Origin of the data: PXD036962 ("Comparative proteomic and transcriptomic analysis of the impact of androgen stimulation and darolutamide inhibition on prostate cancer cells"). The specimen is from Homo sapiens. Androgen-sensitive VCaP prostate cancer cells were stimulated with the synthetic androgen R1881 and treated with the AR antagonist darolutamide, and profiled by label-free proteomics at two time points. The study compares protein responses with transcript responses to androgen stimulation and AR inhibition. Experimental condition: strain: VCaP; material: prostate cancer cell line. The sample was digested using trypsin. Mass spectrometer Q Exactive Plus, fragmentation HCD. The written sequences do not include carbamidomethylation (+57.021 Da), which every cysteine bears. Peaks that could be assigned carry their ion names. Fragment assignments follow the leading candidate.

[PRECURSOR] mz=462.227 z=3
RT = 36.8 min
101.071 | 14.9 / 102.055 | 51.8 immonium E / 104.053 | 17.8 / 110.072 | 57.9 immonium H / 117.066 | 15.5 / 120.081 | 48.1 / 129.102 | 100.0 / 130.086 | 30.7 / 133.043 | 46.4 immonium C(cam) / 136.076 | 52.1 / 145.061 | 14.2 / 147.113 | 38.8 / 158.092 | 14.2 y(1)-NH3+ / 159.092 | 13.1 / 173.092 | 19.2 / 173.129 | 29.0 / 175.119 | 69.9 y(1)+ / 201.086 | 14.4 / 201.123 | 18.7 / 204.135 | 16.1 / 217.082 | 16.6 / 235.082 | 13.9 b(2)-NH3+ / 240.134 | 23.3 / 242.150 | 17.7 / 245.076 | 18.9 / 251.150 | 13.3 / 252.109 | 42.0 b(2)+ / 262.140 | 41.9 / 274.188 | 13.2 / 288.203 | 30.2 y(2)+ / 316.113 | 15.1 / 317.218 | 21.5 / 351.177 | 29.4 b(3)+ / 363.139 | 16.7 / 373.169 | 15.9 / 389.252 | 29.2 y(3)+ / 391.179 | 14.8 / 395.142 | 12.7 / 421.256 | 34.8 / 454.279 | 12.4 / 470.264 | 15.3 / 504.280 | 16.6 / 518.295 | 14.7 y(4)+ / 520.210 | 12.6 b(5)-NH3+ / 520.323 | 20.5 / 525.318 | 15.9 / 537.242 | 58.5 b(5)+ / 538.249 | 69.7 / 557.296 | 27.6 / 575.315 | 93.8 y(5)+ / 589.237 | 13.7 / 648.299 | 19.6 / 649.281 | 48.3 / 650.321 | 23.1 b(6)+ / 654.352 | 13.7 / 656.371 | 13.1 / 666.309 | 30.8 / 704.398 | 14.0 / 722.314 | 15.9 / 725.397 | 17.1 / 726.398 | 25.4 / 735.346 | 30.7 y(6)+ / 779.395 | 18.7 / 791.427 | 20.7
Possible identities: {"NHVGELCGETLR": "firm, 99%"}
Monoisotopic mass: 1383.6565 Da
Matched intensity: 35%
Bond coverage: 9 of 11
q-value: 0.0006
Species: Homo sapiens
Observed mass: 1383.659 Da